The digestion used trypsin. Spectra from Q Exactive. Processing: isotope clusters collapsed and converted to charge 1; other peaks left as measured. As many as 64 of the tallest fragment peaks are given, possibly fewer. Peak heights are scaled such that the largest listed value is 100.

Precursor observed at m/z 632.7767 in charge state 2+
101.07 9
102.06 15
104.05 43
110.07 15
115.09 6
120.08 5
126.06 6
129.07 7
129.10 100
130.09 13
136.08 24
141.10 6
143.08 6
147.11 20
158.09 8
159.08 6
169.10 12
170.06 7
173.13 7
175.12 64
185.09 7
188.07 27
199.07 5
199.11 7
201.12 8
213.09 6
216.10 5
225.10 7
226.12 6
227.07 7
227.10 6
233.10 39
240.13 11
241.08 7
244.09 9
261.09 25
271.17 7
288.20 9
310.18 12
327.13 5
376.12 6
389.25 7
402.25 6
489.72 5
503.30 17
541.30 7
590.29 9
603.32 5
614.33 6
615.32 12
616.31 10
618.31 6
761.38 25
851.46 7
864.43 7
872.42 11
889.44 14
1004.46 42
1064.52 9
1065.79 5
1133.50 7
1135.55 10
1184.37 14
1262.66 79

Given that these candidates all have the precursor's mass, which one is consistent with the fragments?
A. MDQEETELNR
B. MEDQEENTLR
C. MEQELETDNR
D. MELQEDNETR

B, sequence MEDQEENTLR. The counts of b and y ions that match are 4 for A, 10 for B, 4 for C and 4 for D.

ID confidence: 0.99
Interpreted peaks:
  101.07 imm Q
  102.06 imm E
  104.05 imm M
  158.09 y1-17
  175.12 y1
  233.10 a2
  261.09 b2
  271.17 y2-17
  288.20 y2
  376.12 b3
  389.25 y3
  503.30 y4
  614.33 y5-18
  761.38 y6
  872.42 y7-17
  889.44 y7
  1004.46 y8
  1133.50 y9